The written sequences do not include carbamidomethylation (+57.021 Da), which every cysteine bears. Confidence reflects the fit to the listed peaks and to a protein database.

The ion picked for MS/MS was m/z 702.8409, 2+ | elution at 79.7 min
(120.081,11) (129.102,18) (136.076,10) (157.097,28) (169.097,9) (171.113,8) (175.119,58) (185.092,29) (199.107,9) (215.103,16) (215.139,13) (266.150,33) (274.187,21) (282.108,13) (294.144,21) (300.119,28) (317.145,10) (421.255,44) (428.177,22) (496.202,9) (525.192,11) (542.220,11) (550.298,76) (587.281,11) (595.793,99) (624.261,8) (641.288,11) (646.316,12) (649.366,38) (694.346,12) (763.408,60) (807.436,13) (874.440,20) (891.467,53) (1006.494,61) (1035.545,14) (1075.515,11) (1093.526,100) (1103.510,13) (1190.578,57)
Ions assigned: y1 +R = 175.12, y2 +V = 274.19, y3 +F = 421.26, y4 +E = 550.30, y5 +V = 649.37, y6 +N = 763.41, y7 +Q = 891.47, y8 +D = 1006.49, y9 +S = 1093.53, y10 +P = 1190.58, y10²⁺ = 595.79, y11²⁺ +T = 646.32, b2 +[Acetyl]-AT = 215.10, y7-NH3 = 874.44, y9-H2O = 1075.52, y10-NH3²⁺ = 587.28, b3-H2O = 294.14, b5-H2O = 496.20, b6-H2O = 624.26, int(PS-CO) = 157.10, int(TP-CO) = 171.11, int(PS) = 185.09, int(TP) = 199.11, int(PSD-H2O) = 282.11, int(PSD) = 300.12, int(PSDQ) = 428.18, int(PSDQN) = 542.22, int(PSDQNV) = 641.29, immonium F = 120.08
Proposed peptides:
1. [Acetyl]-ATPSDQNVEFVR (99%)
Mods: acetylation on the N-terminus
Elemental formula: C60H93N17O22
Monoisotopic mass: 1403.6681 Da
Precursor mass error: -0.6 ppm
Backbone bonds with an ion: 11 of 11
Order taken from the database: none

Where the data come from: The sample was prepared from Dicentrarchus labrax. Conditions of this sample: material: liver; time: 85 days of feeding. Protease used: trypsin. MS/MS acquired on Q Exactive.